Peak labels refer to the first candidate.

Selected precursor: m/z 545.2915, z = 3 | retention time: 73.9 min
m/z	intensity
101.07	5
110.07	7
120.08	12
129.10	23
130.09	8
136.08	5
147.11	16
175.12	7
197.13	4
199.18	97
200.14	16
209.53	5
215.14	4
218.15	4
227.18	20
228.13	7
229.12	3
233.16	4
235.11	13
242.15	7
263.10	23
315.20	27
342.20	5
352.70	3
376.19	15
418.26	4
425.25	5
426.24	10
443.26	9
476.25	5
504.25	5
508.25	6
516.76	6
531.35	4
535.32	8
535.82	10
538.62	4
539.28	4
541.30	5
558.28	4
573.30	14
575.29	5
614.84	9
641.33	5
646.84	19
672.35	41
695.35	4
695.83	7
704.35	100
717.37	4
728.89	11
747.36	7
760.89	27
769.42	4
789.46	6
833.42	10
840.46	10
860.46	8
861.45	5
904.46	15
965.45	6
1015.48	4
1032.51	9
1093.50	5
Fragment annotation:
mz,ion
147.11,y1
218.15,y2
315.20,y3
443.26,y4
558.28,y5
833.42,y7
904.46,y8
1032.51,y9
516.76,y9^2
573.30,y10^2
646.84,y11^2
704.35,y12^2
760.89,y13^2
227.18,b2
342.20,b3
129.10,y1-H2O
130.09,y1-NH3
200.14,y2-H2O
425.25,y4-H2O
426.24,y4-NH3
641.33,y6-CH4SO
769.42,y7-CH4SO
840.46,y8-CH4SO
1015.48,y9-NH3
508.25,y9-NH3^2
541.30,y10-CH4SO^2
614.84,y11-CH4SO^2
672.35,y12-CH4SO^2
695.35,y12-H2O^2
695.83,y12-NH3^2
728.89,y13-CH4SO^2
199.18,a2
229.12,internal ID
235.11,internal DF-CO
242.15,internal LQ
263.10,internal DF
376.19,internal IDF
504.25,internal DFLQ
101.07,immonium Q
120.08,immonium F
Putative peptide: LIDFLQAKM(+15.99)DQPAK (prob. 0.99)
Elemental formula: C73H120N18O22S | Calculated monoisotopic mass: 1632.8545 Da | Backbone bonds with an ion: 12 of 13 | Protein match: Citron Rho-interacting kinase (CIT, O14578) | Taxon: Homo sapiens | Precursor neutral mass: 1632.853 Da

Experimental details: The sample is from Homo sapiens. Recorded for this sample: material: cultured breast cancer cells. Proteins were cut into peptides with trypsin. The spectra were recorded with HCD fragmentation.